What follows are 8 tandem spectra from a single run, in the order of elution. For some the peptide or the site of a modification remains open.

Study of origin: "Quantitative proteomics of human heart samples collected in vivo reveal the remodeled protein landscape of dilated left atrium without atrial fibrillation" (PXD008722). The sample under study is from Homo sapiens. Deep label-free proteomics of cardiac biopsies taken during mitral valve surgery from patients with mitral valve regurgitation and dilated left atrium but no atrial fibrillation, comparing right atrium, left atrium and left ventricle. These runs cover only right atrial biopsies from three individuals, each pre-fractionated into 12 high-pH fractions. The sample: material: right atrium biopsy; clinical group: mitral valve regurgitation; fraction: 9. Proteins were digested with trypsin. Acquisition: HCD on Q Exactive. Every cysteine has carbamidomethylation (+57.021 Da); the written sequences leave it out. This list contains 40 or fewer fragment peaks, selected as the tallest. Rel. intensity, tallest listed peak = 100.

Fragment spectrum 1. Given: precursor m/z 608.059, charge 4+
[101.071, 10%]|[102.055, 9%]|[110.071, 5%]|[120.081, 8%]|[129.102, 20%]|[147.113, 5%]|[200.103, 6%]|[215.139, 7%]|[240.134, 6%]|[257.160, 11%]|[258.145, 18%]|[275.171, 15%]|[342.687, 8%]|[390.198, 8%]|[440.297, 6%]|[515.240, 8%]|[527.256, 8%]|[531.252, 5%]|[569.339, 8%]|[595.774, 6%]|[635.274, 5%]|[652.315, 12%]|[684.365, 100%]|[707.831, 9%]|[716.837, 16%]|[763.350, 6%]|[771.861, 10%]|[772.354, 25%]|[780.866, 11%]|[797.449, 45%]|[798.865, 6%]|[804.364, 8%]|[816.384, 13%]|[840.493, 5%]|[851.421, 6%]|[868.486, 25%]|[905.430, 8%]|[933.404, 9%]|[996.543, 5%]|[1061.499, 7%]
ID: VRALEDLAQELEKENYHDQK via the M+1 peak
Confidence: 99%
Other candidates: n/a
Modified residues: none | Formula: C104H166N30O37 | From protein: Spectrin beta chain, erythrocytic (SPTB, P11277) | Measured neutral mass: 2428.207 Da (M+1 peak) | Residues the ladder does not order: V1-L4, N15-Y16
Marked peaks:
[101.071, 10%] "immonium Q"|[102.055, 9%] "immonium E"|[110.071, 5%] "immonium H"|[120.081, 8%] "b2-NH3 2+"|[129.102, 20%] "y1-H2O"|[147.113, 5%] "y1"|[200.103, 6%] "AQ internal"|[215.139, 7%] "n/a"|[240.134, 6%] "n/a"|[257.160, 11%] "y2-H2O"|[258.145, 18%] "y2-NH3"|[275.171, 15%] "y2"|[342.687, 8%] "b6 2+"|[390.198, 8%] "y3"|[440.297, 6%] "b4"|[515.240, 8%] "n/a"|[527.256, 8%] "y4"|[531.252, 5%] "y8 2+"|[569.339, 8%] "b5"|[595.774, 6%] "y9 2+"|[635.274, 5%] "n/a"|[652.315, 12%] "y10 2+"|[684.365, 100%] "b6"|[707.831, 9%] "y11-H2O 2+"|[716.837, 16%] "y11 2+"|[763.350, 6%] "n/a"|[771.861, 10%] "y12-H2O 2+"|[772.354, 25%] "y12-NH3 2+"|[780.866, 11%] "y12 2+"|[797.449, 45%] "b7"|[798.865, 6%] "n/a"|[804.364, 8%] "y6"|[816.384, 13%] "y13 2+"|[840.493, 5%] "a8"|[851.421, 6%] "n/a"|[868.486, 25%] "b8"|[905.430, 8%] "n/a"|[933.404, 9%] "y7"|[996.543, 5%] "b9"|[1061.499, 7%] "y8"

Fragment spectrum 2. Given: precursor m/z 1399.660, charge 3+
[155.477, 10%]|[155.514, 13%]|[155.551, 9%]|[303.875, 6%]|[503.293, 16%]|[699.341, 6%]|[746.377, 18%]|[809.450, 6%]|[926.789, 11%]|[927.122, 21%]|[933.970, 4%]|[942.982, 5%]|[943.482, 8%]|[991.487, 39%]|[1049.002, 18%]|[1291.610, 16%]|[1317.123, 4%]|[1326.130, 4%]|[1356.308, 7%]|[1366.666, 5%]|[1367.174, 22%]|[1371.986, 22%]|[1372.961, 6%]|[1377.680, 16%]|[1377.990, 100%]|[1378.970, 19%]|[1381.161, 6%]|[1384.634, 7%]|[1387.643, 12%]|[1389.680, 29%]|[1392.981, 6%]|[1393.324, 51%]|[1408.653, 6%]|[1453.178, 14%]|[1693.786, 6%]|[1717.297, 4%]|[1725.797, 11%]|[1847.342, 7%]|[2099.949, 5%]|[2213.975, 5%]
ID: EQGLRDIASTPHELYRN[Deamidated]DYATM[Oxidation]LPDSTEIDQDTINR via the M+2 peak
Confidence: 60%
Other candidates: n/a
Measured neutral mass: 4195.958 Da (M+2 peak)
Marked peaks:
[155.477, 10%] "n/a"|[155.514, 13%] "n/a"|[155.551, 9%] "n/a"|[303.875, 6%] "n/a"|[503.293, 16%] "y4"|[699.341, 6%] "b6"|[746.377, 18%] "y6"|[809.450, 6%] "n/a"|[926.789, 11%] "n/a"|[927.122, 21%] "n/a"|[933.970, 4%] "b16 2+"|[942.982, 5%] "n/a"|[943.482, 8%] "n/a"|[991.487, 39%] "b17 2+"|[1049.002, 18%] "b18 2+"|[1291.610, 16%] "y11"|[1317.123, 4%] "n/a"|[1326.130, 4%] "n/a"|[1356.308, 7%] "n/a"|[1366.666, 5%] "n/a"|[1367.174, 22%] "n/a"|[1371.986, 22%] "n/a"|[1372.961, 6%] "n/a"|[1377.680, 16%] "n/a"|[1377.990, 100%] "n/a"|[1378.970, 19%] "n/a"|[1381.161, 6%] "n/a"|[1384.634, 7%] "n/a"|[1387.643, 12%] "n/a"|[1389.680, 29%] "n/a"|[1392.981, 6%] "prec-H2O 3+"|[1393.324, 51%] "prec-H2O 3+ M+1"|[1408.653, 6%] "n/a"|[1453.178, 14%] "n/a"|[1693.786, 6%] "n/a"|[1717.297, 4%] "n/a"|[1725.797, 11%] "n/a"|[1847.342, 7%] "n/a"|[2099.949, 5%] "n/a"|[2213.975, 5%] "y19"

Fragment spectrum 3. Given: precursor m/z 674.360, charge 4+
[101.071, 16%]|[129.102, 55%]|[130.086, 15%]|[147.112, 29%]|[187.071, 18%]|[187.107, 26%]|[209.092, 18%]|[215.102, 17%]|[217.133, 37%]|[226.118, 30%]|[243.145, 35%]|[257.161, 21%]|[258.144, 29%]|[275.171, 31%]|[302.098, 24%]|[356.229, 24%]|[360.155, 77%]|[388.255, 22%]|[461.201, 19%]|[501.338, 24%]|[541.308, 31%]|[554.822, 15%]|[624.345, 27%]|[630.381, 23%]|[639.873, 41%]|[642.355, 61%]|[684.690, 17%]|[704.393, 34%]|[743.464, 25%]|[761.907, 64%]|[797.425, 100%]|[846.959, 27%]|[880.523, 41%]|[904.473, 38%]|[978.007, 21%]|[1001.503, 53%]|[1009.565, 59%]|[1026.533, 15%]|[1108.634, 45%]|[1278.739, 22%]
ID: NKLGQTPFDVADEGLVEHLELLQK via the M+1 peak
Confidence: 99%
Other candidates: n/a
Modified residues: none | Formula: C120H193N31O39 | From protein: Protein phosphatase 1 regulatory subunit 12B (PPP1R12B, O60237) | Measured neutral mass: 2693.411 Da (M+1 peak) | Residues the ladder does not order: N1-K2, G4-Q5, G14-L15
Marked peaks:
[101.071, 16%] "immonium Q"|[129.102, 55%] "y1-H2O"|[130.086, 15%] "y1-NH3"|[147.112, 29%] "y1"|[187.071, 18%] "AD internal"|[187.107, 26%] "DV-CO internal"|[209.092, 18%] "n/a"|[215.102, 17%] "DV internal"|[217.133, 37%] "n/a"|[226.118, 30%] "b2-NH3"|[243.145, 35%] "b2"|[257.161, 21%] "y2-H2O"|[258.144, 29%] "y2-NH3"|[275.171, 31%] "y2"|[302.098, 24%] "DEG internal"|[356.229, 24%] "b3"|[360.155, 77%] "PFD internal"|[388.255, 22%] "y3"|[461.201, 19%] "TPFD internal"|[501.338, 24%] "y4"|[541.308, 31%] "b5"|[554.822, 15%] "y9 2+"|[624.345, 27%] "b6-H2O"|[630.381, 23%] "y5"|[639.873, 41%] "y11 2+"|[642.355, 61%] "b6"|[684.690, 17%] "y18 3+"|[704.393, 34%] "y12 2+"|[743.464, 25%] "y6"|[761.907, 64%] "y13 2+"|[797.425, 100%] "y14 2+"|[846.959, 27%] "y15 2+"|[880.523, 41%] "y7"|[904.473, 38%] "y16 2+"|[978.007, 21%] "y17 2+"|[1001.503, 53%] "b9"|[1009.565, 59%] "y8"|[1026.533, 15%] "y18 2+"|[1108.634, 45%] "y9"|[1278.739, 22%] "y11"

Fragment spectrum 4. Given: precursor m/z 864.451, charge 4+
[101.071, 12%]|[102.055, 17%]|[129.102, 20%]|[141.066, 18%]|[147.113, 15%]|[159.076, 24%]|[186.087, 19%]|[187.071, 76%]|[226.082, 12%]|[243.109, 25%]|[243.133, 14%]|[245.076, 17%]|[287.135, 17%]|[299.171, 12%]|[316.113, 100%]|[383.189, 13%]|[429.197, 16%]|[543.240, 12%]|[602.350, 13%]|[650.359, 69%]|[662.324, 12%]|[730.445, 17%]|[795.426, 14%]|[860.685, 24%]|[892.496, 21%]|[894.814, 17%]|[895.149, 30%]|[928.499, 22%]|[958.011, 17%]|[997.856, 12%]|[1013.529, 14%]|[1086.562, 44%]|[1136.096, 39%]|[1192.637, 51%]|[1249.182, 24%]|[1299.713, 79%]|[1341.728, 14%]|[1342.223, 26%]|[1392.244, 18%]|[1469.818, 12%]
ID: ADELNQTGQILVEQMGKEGLPTEEIKNVLEK via the M+1 peak
Confidence: 99%
Other candidates: n/a
Modified residues: none | Formula: C148H249N39O53S | From protein: Utrophin (UTRN, P46939) | Measured neutral mass: 3453.775 Da (M+1 peak) | Residues the ladder does not order: A1-D2, G8-Q9, E13-Q14, G16-E18, G19-L20, P21-I25, N27-E30
Marked peaks:
[101.071, 12%] "immonium Q"|[102.055, 17%] "immonium E"|[129.102, 20%] "y1-H2O"|[141.066, 18%] "n/a"|[147.113, 15%] "y1"|[159.076, 24%] "a2"|[186.087, 19%] "GQ internal"|[187.071, 76%] "b2"|[226.082, 12%] "n/a"|[243.109, 25%] "NQ internal"|[243.133, 14%] "EL internal"|[245.076, 17%] "DE internal"|[287.135, 17%] "QTG internal"|[299.171, 12%] "GQI internal"|[316.113, 100%] "b3"|[383.189, 13%] "n/a"|[429.197, 16%] "b4"|[543.240, 12%] "b5"|[602.350, 13%] "y5"|[650.359, 69%] "y11 2+"|[662.324, 12%] "n/a"|[730.445, 17%] "y6"|[795.426, 14%] "y21 3+"|[860.685, 24%] "n/a"|[892.496, 21%] "y16 2+"|[894.814, 17%] "y24 3+"|[895.149, 30%] "y24 3+ M+1"|[928.499, 22%] "y25 3+"|[958.011, 17%] "y17 2+"|[997.856, 12%] "n/a"|[1013.529, 14%] "y18-NH3 2+"|[1086.562, 44%] "y19 2+"|[1136.096, 39%] "y20 2+"|[1192.637, 51%] "y21 2+"|[1249.182, 24%] "y22 2+"|[1299.713, 79%] "y11"|[1341.728, 14%] "y24 2+"|[1342.223, 26%] "y24 2+ M+1"|[1392.244, 18%] "y25 2+"|[1469.818, 12%] "y13"

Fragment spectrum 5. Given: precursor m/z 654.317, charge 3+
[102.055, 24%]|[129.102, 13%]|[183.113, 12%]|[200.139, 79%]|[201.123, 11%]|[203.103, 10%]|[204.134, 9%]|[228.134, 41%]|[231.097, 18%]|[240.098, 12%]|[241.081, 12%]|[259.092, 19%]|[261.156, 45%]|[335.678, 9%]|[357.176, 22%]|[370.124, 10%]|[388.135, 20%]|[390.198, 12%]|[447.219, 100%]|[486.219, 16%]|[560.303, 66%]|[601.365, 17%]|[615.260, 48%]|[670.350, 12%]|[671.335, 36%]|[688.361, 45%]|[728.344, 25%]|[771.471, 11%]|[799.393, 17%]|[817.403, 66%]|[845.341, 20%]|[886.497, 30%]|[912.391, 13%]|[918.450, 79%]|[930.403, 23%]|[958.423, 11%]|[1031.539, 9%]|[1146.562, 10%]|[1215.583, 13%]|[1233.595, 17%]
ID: NLQ[Deamidated]EEISDLTEQLGEGGK
Confidence: 90%
Other candidates: N[Deamidated]LQEEISDLTEQLGEGGK (10%)
The site of the modification is ambiguous.
Modified residues: deamidation on Q3 | Formula: C81H133N21O35 | From protein: Myosin-6 (MYH6, P13533) | Measured neutral mass: 1959.929 Da | Residues the ladder does not order: N1-L2, G17-K18
Marked peaks (top candidate):
[102.055, 24%] "immonium E"|[129.102, 13%] "y1-H2O"|[183.113, 12%] "IS-H2O internal"|[200.139, 79%] "a2"|[201.123, 11%] "IS internal"|[203.103, 10%] "TE-CO internal"|[204.134, 9%] "y2"|[228.134, 41%] "b2"|[231.097, 18%] "TE internal"|[240.098, 12%] "n/a"|[241.081, 12%] "Q[Deamidated]E-H2O internal"|[259.092, 19%] "Q[Deamidated]E internal"|[261.156, 45%] "y3"|[335.678, 9%] "y7-H2O 2+"|[357.176, 22%] "b3"|[370.124, 10%] "Q[Deamidated]EE-H2O internal"|[388.135, 20%] "Q[Deamidated]EE internal"|[390.198, 12%] "y4"|[447.219, 100%] "y5"|[486.219, 16%] "b4"|[560.303, 66%] "y6"|[601.365, 17%] "n/a"|[615.260, 48%] "b5"|[670.350, 12%] "y7-H2O"|[671.335, 36%] "y7-NH3"|[688.361, 45%] "y7"|[728.344, 25%] "b6"|[771.471, 11%] "n/a"|[799.393, 17%] "y8-H2O"|[817.403, 66%] "y8"|[845.341, 20%] "n/a"|[886.497, 30%] "n/a"|[912.391, 13%] "b8-H2O"|[918.450, 79%] "y9"|[930.403, 23%] "b8"|[958.423, 11%] "n/a"|[1031.539, 9%] "y10"|[1146.562, 10%] "y11"|[1215.583, 13%] "y12-H2O"|[1233.595, 17%] "y12"

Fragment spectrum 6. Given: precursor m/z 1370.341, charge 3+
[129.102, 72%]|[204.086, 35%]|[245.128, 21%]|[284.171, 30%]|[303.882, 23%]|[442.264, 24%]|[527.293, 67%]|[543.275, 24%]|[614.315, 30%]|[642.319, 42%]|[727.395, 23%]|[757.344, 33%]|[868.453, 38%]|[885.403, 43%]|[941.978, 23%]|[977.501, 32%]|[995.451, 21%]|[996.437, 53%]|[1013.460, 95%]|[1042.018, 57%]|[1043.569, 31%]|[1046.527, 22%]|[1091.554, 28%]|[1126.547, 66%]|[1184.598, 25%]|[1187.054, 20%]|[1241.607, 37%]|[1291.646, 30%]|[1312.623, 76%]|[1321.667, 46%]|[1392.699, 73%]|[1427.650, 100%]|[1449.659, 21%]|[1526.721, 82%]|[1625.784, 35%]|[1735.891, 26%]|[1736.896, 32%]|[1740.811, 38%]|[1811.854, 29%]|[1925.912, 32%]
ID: AIKEGDLSTKYDAPFVFAEVNADVVDWIQQDDGSVHK via the M+2 peak
Confidence: 99%
Other candidates: n/a
Modified residues: none | Formula: C184H276N46O61 | From protein: Protein-glutamine gamma-glutamyltransferase 2 (TGM2, P21980) | Measured neutral mass: 4108.001 Da (M+2 peak) | Residues the ladder does not order: A1-E4, G5-D6, S8-K10, Y11-D12, P14-V16, G33-V35, H36-K37
Marked peaks:
[129.102, 72%] "y1-H2O"|[204.086, 35%] "n/a"|[245.128, 21%] "PF internal"|[284.171, 30%] "y2"|[303.882, 23%] "n/a"|[442.264, 24%] "b4"|[527.293, 67%] "y5"|[543.275, 24%] "n/a"|[614.315, 30%] "b6"|[642.319, 42%] "y6"|[727.395, 23%] "b7"|[757.344, 33%] "y7"|[868.453, 38%] "b16 2+"|[885.403, 43%] "y8"|[941.978, 23%] "b17 2+"|[977.501, 32%] "b18 2+"|[995.451, 21%] "y9-H2O"|[996.437, 53%] "y9-NH3"|[1013.460, 95%] "y9"|[1042.018, 57%] "b19 2+"|[1043.569, 31%] "b10"|[1046.527, 22%] "n/a"|[1091.554, 28%] "b20 2+"|[1126.547, 66%] "y10"|[1184.598, 25%] "n/a"|[1187.054, 20%] "n/a"|[1241.607, 37%] "b23 2+"|[1291.646, 30%] "n/a"|[1312.623, 76%] "y11"|[1321.667, 46%] "b12"|[1392.699, 73%] "b13"|[1427.650, 100%] "y12"|[1449.659, 21%] "n/a"|[1526.721, 82%] "y13"|[1625.784, 35%] "y14"|[1735.891, 26%] "b16"|[1736.896, 32%] "b16 M+1"|[1740.811, 38%] "y15"|[1811.854, 29%] "y16"|[1925.912, 32%] "y17"

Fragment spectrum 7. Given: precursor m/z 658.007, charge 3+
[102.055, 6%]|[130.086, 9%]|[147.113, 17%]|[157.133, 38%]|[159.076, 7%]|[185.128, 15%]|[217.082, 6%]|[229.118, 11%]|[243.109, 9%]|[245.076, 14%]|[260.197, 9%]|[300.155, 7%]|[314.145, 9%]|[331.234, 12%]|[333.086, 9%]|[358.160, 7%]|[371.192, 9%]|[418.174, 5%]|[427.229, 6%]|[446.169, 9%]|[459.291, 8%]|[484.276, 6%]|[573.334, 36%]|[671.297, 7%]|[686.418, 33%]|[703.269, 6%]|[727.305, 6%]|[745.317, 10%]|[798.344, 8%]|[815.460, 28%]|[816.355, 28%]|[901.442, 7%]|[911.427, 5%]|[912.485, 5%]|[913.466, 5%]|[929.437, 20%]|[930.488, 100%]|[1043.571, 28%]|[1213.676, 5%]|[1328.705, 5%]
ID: ALN[Deamidated]ALCDGLIDELNQALK
Confidence: 99%
Other candidates: n/a
Modified residues: deamidation on N3 | Formula: C84H142N22O30S | From protein: Enoyl-CoA hydratase, mitochondrial (ECHS1, P30084) | Measured neutral mass: 1970.999 Da | Residues the ladder does not order: A1-L2
Marked peaks:
[102.055, 6%] "immonium E"|[130.086, 9%] "y1-NH3"|[147.113, 17%] "y1"|[157.133, 38%] "a2"|[159.076, 7%] "n/a"|[185.128, 15%] "b2"|[217.082, 6%] "DE-CO internal"|[229.118, 11%] "LN[Deamidated] internal"|[243.109, 9%] "NQ internal"|[245.076, 14%] "DE internal"|[260.197, 9%] "y2"|[300.155, 7%] "b3"|[314.145, 9%] "NQA internal"|[331.234, 12%] "y3"|[333.086, 9%] "CDG internal"|[358.160, 7%] "IDE internal"|[371.192, 9%] "b4"|[418.174, 5%] "n/a"|[427.229, 6%] "LNQA internal"|[446.169, 9%] "LCDG internal"|[459.291, 8%] "y4"|[484.276, 6%] "b5"|[573.334, 36%] "y5"|[671.297, 7%] "n/a"|[686.418, 33%] "y6"|[703.269, 6%] "n/a"|[727.305, 6%] "n/a"|[745.317, 10%] "n/a"|[798.344, 8%] "b8-H2O"|[815.460, 28%] "y7"|[816.355, 28%] "b8"|[901.442, 7%] "a9"|[911.427, 5%] "b9-H2O"|[912.485, 5%] "y8-H2O"|[913.466, 5%] "y8-NH3"|[929.437, 20%] "b9"|[930.488, 100%] "y8"|[1043.571, 28%] "y9"|[1213.676, 5%] "y11"|[1328.705, 5%] "y12"

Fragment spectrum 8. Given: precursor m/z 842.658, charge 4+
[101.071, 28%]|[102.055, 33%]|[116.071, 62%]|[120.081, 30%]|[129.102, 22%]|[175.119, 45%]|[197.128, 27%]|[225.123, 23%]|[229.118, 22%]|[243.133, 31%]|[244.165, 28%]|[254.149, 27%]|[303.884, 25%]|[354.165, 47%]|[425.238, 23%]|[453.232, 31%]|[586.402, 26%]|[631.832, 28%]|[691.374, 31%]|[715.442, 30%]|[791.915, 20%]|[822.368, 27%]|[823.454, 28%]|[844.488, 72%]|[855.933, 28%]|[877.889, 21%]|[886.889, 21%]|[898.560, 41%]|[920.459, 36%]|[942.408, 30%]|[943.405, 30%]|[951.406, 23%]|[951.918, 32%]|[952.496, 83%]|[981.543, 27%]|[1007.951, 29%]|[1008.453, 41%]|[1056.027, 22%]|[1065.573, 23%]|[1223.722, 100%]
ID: Q[Deamidated]VEQEKCELQAALEEAEASLEHEEGKILR
Confidence: 50%
Other candidates: QVEQ[Deamidated]EKCELQAALEEAEASLEHEEGKILR (10%); QVEQEKCELQ[Deamidated]AALEEAEASLEHEEGKILR (10%); QVEQEKCELQAALEEAEASLEHEEGKILR via the M+1 peak (10%)
Deamidation and a 13C precursor both add about 1 Da.
Measured neutral mass: 3366.603 Da
Marked peaks (top candidate):
[101.071, 28%] "immonium Q"|[102.055, 33%] "a1"|[116.071, 62%] "n/a"|[120.081, 30%] "n/a"|[129.102, 22%] "n/a"|[175.119, 45%] "y1"|[197.128, 27%] "n/a"|[225.123, 23%] "n/a"|[229.118, 22%] "b2"|[243.133, 31%] "n/a"|[244.165, 28%] "n/a"|[254.149, 27%] "n/a"|[303.884, 25%] "n/a"|[354.165, 47%] "n/a"|[425.238, 23%] "n/a"|[453.232, 31%] "n/a"|[586.402, 26%] "y5"|[631.832, 28%] "n/a"|[691.374, 31%] "y12 2+"|[715.442, 30%] "y6"|[791.915, 20%] "n/a"|[822.368, 27%] "n/a"|[823.454, 28%] "n/a"|[844.488, 72%] "y7"|[855.933, 28%] "y15 2+"|[877.889, 21%] "n/a"|[886.889, 21%] "n/a"|[898.560, 41%] "n/a"|[920.459, 36%] "y16 2+"|[942.408, 30%] "n/a"|[943.405, 30%] "n/a"|[951.406, 23%] "n/a"|[951.918, 32%] "n/a"|[952.496, 83%] "n/a"|[981.543, 27%] "y8"|[1007.951, 29%] "n/a"|[1008.453, 41%] "n/a"|[1056.027, 22%] "n/a"|[1065.573, 23%] "n/a"|[1223.722, 100%] "n/a"